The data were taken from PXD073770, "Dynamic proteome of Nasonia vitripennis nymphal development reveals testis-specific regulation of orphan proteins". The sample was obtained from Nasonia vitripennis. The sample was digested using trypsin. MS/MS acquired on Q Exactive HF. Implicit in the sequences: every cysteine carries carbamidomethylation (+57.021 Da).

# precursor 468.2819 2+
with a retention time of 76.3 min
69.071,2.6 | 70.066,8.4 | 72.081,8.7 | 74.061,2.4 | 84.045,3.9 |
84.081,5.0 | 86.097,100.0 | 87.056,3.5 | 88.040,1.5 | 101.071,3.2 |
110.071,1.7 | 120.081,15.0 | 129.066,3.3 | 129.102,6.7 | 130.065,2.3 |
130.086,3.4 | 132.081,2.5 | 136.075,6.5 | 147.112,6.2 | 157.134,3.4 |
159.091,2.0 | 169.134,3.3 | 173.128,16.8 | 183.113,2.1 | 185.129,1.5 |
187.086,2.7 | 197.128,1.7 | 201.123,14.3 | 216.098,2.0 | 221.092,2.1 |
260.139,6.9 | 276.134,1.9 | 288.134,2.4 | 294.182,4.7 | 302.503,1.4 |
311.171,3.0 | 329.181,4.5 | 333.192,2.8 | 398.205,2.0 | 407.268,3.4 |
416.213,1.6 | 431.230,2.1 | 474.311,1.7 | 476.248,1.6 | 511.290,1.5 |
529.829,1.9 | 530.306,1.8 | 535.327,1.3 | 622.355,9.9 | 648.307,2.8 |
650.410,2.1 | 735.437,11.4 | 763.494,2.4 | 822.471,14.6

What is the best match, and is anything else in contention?
ISLSQLFK
Certainty: confident

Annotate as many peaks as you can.
86.097 -> L/I immonium; 173.128 -> a2; 120.081 -> F immonium; 822.471 -> y7; 201.123 -> b2; 735.437 -> y6; 622.355 -> y5; 129.102 -> y1-18; 147.112 -> y1; 84.081 -> K-17 immonium; 294.182 -> y2; 329.181 -> internal-LSQ; 84.045 -> Q-17 immonium; 130.086 -> y1-17; 407.268 -> y3; 101.071 -> Q immonium; 311.171 -> internal-LSQ-18; 183.113 -> b2-18; 216.098 -> internal-SQ; 416.213 -> internal-SLSQ; 476.248 -> internal-SQLF; 511.290 -> b5-18; 535.327 -> y4

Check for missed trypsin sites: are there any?
No missed sites.

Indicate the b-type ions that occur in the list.
b2.

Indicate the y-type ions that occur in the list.
y1, y2, y3, y4, y5, y6 and y7.

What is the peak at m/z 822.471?
The peak at m/z 822.471 comes from y7, that is, the last 7 residues (SLSQLFK), charge 1+.